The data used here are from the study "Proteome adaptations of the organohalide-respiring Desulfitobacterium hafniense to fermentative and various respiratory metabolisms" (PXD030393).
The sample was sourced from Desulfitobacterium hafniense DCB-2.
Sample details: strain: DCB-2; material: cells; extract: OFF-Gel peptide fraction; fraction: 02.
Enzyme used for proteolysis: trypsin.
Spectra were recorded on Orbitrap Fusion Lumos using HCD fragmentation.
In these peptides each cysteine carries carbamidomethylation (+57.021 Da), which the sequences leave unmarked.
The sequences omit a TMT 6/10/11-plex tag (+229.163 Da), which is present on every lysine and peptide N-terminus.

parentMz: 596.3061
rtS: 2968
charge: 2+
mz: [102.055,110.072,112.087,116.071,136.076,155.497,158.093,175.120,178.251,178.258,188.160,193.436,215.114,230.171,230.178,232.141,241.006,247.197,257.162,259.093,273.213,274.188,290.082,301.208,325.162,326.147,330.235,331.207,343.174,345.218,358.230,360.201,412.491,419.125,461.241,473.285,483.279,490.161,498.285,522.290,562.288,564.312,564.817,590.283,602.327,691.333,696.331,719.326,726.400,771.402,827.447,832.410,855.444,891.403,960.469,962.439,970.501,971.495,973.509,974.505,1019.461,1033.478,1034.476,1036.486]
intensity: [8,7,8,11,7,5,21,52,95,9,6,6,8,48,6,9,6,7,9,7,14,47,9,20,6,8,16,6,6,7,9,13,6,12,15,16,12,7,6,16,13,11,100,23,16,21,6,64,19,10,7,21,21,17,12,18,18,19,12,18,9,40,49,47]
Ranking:
* ACEEIQGR: 99%
PTMs: only the fixed ones | Molecular formula: C45[13C]4H83N14[15N]O17S | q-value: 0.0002 | Neutral mass: 1190.598 Da | Residues whose order the peaks leave open: none
Fragment annotation: 175.120 [y1] | 232.141 [y2] | 360.201 [y3] | 473.285 [y4] | 602.327 [y5] | 891.403 [y7] | 301.208 [b1] | 461.241 [b2] | 590.283 [b3] | 719.326 [b4] | 832.410 [b5] | 960.469 [b6] | 158.093 [y1-NH3] | 215.114 [y2-NH3] | 343.174 [y3-NH3] | 273.213 [a1] | 562.288 [a3] | 691.333 [a4] | 419.125 [internal CEE] | 102.055 [imm E] | 112.087 [imm R-NH3] | 230.171 [cleaved tag]